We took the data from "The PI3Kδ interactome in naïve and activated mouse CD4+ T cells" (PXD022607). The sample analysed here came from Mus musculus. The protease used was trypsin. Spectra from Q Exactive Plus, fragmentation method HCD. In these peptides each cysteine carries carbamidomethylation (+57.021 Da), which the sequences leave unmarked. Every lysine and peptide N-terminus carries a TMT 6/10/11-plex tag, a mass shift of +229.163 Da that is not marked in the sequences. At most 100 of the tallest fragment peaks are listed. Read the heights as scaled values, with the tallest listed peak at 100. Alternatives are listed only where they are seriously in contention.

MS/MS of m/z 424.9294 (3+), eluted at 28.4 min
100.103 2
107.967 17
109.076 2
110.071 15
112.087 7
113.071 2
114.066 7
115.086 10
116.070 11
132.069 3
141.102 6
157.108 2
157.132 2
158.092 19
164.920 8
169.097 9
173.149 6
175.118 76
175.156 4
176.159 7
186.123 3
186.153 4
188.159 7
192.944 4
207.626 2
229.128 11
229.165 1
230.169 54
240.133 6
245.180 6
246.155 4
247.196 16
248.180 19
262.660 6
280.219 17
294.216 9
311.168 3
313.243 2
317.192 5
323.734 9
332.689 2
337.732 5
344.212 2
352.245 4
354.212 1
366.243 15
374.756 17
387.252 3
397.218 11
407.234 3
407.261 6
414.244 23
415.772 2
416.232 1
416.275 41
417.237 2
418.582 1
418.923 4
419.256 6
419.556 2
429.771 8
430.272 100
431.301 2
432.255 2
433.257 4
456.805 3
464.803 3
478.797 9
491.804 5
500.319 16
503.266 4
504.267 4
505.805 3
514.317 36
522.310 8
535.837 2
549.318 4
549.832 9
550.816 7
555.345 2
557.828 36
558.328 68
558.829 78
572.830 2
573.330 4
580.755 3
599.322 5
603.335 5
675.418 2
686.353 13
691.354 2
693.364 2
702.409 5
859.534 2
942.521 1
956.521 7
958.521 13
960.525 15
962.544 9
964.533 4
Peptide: KSGQPAAR (0.99)
Calculated monoisotopic mass: 1271.7716 Da | Precursor mass error: -4.1 ppm | Share of listed intensity explained: 41% | Cleavages seen: 7 of 7 | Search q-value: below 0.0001 | Stretches of unproven order: none
Fragment matches:
430.272	b(4)++
175.118	y(1)
230.169	whole tag
514.317	b(6)++
414.244	y(4)
158.092	y(1)-NH3
366.243	b(3)++
686.353	y(7)
397.218	y(4)-NH3
229.128	y(2)-NH3
294.216	b(1)++
478.797	b(5)++
549.832	b(7)++
112.087	imm R-NH3
419.256	p-NH3+++
240.133	int PAA
599.322	y(6)
337.732	b(2)++
317.192	y(3)
418.923	p-H2O+++
246.155	y(2)
505.805	b(6)-NH3++
207.626	y(4)++
157.108	y(1)-H2O
859.534	b(4)